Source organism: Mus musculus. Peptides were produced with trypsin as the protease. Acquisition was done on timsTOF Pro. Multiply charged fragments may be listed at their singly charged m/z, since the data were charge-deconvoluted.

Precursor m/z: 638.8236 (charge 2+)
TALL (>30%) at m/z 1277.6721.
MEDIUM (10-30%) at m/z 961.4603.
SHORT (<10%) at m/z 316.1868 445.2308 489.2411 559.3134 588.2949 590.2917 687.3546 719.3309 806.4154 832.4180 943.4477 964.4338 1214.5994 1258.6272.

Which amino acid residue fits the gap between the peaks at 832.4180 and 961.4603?
The spacing of 129.0423 matches glutamate (E), whose residue mass is 129.0426.

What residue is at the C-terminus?
Arginine [R].

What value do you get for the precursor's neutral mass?
1275.633 Da, found by subtracting 1.00728 from the m/z and multiplying the difference by 2.

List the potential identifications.
#1 TK[hydroxyisobutyryl]ELETAQDR [90%]

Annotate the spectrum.
961.46: y8; 832.42: y7; 445.23: b3; 719.33: y6; 316.19: b2; 590.29: y5; 943.45: y8-H2O; 588.29: y9++; 687.35: b5; 489.24: y4